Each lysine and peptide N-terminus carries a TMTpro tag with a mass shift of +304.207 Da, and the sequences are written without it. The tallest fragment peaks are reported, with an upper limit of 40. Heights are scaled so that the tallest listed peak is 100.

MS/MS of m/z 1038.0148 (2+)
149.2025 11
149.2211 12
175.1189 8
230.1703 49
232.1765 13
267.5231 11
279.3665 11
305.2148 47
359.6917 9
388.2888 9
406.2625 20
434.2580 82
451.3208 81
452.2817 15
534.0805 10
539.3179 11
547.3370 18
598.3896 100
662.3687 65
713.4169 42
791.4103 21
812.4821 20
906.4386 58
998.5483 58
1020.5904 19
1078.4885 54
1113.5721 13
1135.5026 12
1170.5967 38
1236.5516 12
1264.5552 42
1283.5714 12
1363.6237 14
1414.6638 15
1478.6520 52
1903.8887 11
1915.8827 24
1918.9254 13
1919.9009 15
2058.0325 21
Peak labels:
- 305.2148: intact tag
- 406.2625: a1
- 434.2580: b1
- 451.3208: y1
- 547.3370: b2
- 598.3896: y2
- 662.3687: b3
- 713.4169: y3
- 791.4103: b4
- 812.4821: y4
- 998.5483: y6
- 1113.5721: y7
- 1170.5967: y8
Assignment: ELDENGDGEVDFK [high, 90%]
Calculated mass: 2074.0352 Da
Intensity explained: 53%
Cleavages seen: 11 of 12
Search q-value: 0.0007
Precursor neutral mass: 2074.015 Da

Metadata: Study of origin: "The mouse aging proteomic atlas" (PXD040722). The sample was prepared from Mus musculus. Sample details: strain: C57BL/6J; genotype: wild type; mixed in run: ages 6, 15, 24 and 30 months. The sample was digested using trypsin. Acquisition was done on Orbitrap Fusion Lumos.